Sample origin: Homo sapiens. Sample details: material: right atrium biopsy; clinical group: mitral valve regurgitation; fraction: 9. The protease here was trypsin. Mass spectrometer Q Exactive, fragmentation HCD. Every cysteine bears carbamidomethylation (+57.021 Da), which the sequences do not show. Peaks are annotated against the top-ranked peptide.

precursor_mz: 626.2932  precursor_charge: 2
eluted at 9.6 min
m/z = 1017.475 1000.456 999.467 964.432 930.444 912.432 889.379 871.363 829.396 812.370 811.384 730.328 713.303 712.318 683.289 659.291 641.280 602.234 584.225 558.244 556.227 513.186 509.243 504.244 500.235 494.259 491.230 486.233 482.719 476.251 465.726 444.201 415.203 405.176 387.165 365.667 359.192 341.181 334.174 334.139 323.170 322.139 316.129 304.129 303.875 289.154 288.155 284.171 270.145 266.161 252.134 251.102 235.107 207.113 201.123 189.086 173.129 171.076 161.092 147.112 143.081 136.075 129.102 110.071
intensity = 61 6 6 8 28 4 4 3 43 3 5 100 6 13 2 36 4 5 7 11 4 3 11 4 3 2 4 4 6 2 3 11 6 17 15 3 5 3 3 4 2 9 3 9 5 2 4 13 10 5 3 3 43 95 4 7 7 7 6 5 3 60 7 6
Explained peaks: {"y1": 147.112, "y2": 284.171, "y3": 444.201, "y4": 558.244, "y5": 659.291, "y6": 730.328, "y6^2+": 365.667, "y7": 829.396, "y7^2+": 415.203, "y8": 930.444, "y8^2+": 465.726, "y9": 1017.475, "y9^2+": 509.243, "b2": 235.107, "b3": 322.139, "y1-H2O": 129.102, "y2-H2O": 266.161, "y5-H2O": 641.280, "y6-H2O": 712.318, "y6-NH3": 713.303, "y7-H2O": 811.384, "y7-NH3": 812.370, "y8-H2O": 912.432, "y9-H2O": 999.467, "y9-NH3": 1000.456, "y9-H2O^2+": 500.235, "b3-H2O": 304.129, "b4-H2O": 405.176, "b5-H2O": 504.244, "a2": 207.113, "int. ST-CO": 161.092, "int. ST-H2O": 171.076, "int. TV-CO": 173.129, "int. ST": 189.086, "int. TV": 201.123, "int. YS": 251.102, "int. STV-H2O": 270.145, "int. STV": 288.155, "int. STVA": 359.192, "int. TNCH": 513.186, "Imm-H": 110.071, "Imm-Y": 136.075}
Match: AYSTVATNCHK [almost certain]
Mods: only the fixed ones | Formula: C52H82N16O18S | Precursor error: +0.4 ppm | Matched intensity: 88% | Backbone bonds with an ion: 9 of 10 | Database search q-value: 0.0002 | Species: Homo sapiens | Precursor neutral mass: 1250.572 Da | Order not shown by the fragments: A1-Y2